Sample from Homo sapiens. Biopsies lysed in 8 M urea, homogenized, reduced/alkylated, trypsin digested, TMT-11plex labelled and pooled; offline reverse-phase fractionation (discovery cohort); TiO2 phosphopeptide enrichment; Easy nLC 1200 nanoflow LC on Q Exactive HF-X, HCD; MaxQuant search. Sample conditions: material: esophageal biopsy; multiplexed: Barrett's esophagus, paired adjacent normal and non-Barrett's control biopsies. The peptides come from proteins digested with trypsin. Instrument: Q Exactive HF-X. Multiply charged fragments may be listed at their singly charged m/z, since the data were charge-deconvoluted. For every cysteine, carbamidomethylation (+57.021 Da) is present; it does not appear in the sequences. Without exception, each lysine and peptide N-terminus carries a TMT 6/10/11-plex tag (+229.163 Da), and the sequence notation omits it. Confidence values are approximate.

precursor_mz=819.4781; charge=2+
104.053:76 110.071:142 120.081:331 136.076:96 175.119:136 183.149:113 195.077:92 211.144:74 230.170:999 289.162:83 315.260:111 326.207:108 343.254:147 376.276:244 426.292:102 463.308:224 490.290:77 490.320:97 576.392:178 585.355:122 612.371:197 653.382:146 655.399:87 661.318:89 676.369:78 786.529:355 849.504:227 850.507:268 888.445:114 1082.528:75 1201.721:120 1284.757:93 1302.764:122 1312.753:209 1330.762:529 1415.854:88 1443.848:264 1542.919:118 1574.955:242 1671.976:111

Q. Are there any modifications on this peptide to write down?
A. Yes, it bears oxidation on M2.

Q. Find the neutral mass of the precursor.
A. 1636.942 Da, which is the difference m/z − 1.00728 multiplied by 2.

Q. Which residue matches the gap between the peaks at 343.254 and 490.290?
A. The residue matching the gap of 147.036 is methionine (M) with oxidation, residue mass 147.035.

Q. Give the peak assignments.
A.
mz,ion
376.276,y1 +K
490.320,y3 +GG
653.382,y4 +Y
849.504,y6 +PV
343.254,b1 +L
490.290,b2 +M(+15.99)
676.369,b3 +W
426.292,b2-CH4SO
612.371,b3-CH4SO
315.260,a1
104.053,imm(M)
136.076,imm(Y)
230.170,intact tag

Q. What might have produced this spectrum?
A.
1) LM(+15.99)WIPVYGGK	high, 99%

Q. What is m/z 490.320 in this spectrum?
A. m/z 490.320 = y3; the last 3 residues (GGK), charge 1+.